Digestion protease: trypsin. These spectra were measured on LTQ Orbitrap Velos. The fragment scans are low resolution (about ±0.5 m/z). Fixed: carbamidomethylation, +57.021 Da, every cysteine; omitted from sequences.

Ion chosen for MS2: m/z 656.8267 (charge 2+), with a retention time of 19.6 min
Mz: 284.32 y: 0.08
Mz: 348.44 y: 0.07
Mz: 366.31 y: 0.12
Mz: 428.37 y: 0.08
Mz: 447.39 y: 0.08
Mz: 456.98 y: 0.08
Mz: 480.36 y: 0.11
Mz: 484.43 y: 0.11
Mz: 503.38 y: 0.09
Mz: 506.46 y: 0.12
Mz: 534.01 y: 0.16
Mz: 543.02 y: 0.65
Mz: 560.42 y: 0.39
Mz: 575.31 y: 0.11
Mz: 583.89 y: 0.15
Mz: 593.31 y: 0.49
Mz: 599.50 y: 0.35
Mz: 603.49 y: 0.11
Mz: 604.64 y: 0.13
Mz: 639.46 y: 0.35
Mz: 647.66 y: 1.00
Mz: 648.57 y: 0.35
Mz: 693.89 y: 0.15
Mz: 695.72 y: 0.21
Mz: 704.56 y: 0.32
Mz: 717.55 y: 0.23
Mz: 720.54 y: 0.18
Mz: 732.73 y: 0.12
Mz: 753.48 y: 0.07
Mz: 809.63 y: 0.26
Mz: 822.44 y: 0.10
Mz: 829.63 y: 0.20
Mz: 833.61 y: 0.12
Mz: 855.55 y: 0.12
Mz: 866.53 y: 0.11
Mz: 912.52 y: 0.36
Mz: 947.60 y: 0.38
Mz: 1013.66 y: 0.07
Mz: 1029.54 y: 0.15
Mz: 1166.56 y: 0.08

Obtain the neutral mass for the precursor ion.
In daltons, 1311.639, from (m/z − 1.00728) × 2.

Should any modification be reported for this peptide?
None.

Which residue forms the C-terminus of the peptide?
Lysine [K].

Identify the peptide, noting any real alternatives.
DIHNICIYHK
Reliability: 0.99

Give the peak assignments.
284.32 (y2+), 447.39 (y3+), 560.42 (y4+), 720.54 (y5+), 833.61 (y6+), 947.60 (y7+), 543.02 (y8++), 599.50 (y9++), 366.31 (b3+), 480.36 (b4+), 593.31 (b5+), 753.48 (b6+), 866.53 (b7+), 1029.54 (b8+), 1166.56 (b9+), 583.89 (b9++), 348.44 (b3-H2O+), 575.31 (b5-H2O+), 647.66 (parent-H2O++)

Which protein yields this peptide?
Uncharacterized protein F17J6.9 (F17J6.9, Q9C6Q0), residues 337 to 346; number of other genes with the same peptide: 9.

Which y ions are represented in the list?
y2, y3, y4, y5, y6, y7, y8 and y9.

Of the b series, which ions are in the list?
b3, b4, b5, b6, b7, b8 and b9.

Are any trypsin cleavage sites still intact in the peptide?
Missed sites: 0.